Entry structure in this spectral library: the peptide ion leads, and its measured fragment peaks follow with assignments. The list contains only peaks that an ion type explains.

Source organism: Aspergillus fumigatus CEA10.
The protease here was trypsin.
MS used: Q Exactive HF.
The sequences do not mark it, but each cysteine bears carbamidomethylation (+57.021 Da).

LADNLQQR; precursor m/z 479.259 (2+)
157.134	75	a2
175.119	49	y1
185.128	37	b2
230.078	11	int. DN
286.150	12	y2-NH3
303.177	26	y2
343.158	8	int. DNL
397.176	11	b4-NH3
414.203	16	b4
431.234	35	y3
544.318	29	y4
641.339	10	y5-NH3
658.363	49	y5
756.367	12	y6-NH3
773.388	100	y6
827.398	10	y7-NH3
844.430	72	y7
Reliability: 0.99